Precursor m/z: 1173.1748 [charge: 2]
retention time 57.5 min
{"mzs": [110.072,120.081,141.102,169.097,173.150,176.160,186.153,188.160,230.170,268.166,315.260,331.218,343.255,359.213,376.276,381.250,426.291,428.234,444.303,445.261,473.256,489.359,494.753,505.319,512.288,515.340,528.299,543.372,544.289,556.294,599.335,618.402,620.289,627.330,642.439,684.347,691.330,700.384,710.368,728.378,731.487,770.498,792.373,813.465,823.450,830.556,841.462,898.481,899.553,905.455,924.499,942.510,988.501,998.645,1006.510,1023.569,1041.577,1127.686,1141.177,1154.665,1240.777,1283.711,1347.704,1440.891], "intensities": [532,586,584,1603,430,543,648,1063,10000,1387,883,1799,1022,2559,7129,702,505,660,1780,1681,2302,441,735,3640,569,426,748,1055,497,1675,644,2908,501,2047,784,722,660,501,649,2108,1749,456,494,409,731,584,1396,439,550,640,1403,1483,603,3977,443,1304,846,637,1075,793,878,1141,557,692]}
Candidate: (tmt)-ENM(ox)ATLTVLEPAVIIEK(tmt) - 0.99
Error: +0.9 ppm
Intensity explained: 74%
Protein match: Titin (Ttn, A2ASS6)
Location: 6581-6597
Taxon: Mus musculus
Residues the ladder does not order: P11-A12
Identified fragments: [(376.276, "y1 +K(tmt)"), (505.319, "y2 +E"), (618.402, "y3 +I"), (731.487, "y4 +I"), (830.556, "y5 +V"), (998.645, "y7 +PA"), (1127.686, "y8 +E"), (1240.777, "y9 +L"), (1440.891, "y11 +TV"), (359.213, "b1 +(tmt)-E"), (473.256, "b2 +N"), (620.289, "b3 +M(ox)"), (691.330, "b4 +A"), (792.373, "b5 +T"), (905.455, "b6 +L"), (1006.510, "b7 +T"), (1347.704, "b10 +VLE"), (556.294, "b3-CH4SO"), (627.330, "b4-CH4SO"), (728.378, "b5-CH4SO"), (841.462, "b6-CH4SO"), (942.510, "b7-CH4SO"), (988.501, "b7-H2O"), (1041.577, "b8-CH4SO"), (1154.665, "b9-CH4SO"), (1283.711, "b10-CH4SO"), (331.218, "a1"), (445.261, "a2"), (1141.177, "parent-CH4SO^2+"), (141.102, "internal PA-CO"), (169.097, "internal PA"), (268.166, "internal PAV"), (381.250, "internal PAVI"), (230.170, "tag ion")]

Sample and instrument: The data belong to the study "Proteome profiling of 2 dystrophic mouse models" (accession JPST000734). The sample material stems from Mus musculus. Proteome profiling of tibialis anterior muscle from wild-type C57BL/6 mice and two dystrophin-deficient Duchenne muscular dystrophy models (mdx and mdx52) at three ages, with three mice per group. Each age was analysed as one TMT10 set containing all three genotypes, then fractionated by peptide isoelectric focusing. The sample: strain: C57BL/6 background; material: tibialis anterior muscle; health: mixed: healthy and Duchenne muscular dystrophy models; time: 16 weeks of age; multiplexed genotypes: wild type, mdx, mdx52 (3 mice each); fraction: IEF fraction 32. Digestion was done with trypsin. Mass spectrometer: Q Exactive. Fragmentation method: HCD.